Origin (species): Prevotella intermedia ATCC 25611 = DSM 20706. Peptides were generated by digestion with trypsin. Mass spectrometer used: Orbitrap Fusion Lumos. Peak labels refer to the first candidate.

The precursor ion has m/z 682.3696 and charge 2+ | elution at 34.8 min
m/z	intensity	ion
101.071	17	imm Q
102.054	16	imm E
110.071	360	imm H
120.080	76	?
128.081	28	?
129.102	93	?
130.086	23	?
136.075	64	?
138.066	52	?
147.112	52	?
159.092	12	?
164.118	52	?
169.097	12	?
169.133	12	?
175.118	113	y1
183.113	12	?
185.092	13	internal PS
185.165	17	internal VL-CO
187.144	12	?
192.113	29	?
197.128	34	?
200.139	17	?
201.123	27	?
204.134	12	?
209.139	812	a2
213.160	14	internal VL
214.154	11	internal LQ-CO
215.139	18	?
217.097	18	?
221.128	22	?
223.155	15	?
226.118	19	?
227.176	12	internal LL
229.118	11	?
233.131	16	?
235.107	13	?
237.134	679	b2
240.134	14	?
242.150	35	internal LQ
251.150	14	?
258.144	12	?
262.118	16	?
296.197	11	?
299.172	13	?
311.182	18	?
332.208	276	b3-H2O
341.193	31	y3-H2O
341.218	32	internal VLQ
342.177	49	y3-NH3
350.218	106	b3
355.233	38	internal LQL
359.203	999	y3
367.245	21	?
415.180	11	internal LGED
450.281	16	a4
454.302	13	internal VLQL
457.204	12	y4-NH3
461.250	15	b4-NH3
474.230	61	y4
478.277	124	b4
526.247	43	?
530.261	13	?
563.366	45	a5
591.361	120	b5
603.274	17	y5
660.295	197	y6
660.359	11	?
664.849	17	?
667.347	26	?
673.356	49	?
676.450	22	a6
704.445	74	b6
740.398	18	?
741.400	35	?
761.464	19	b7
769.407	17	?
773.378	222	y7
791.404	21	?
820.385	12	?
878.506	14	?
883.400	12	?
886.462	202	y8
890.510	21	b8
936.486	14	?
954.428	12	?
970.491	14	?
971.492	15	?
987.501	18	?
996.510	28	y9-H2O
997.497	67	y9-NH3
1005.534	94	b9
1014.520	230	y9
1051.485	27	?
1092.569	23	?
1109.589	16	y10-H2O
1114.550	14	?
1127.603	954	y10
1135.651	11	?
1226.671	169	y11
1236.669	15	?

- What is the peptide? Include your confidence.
  HVLQLLGEDPSR - high, 99%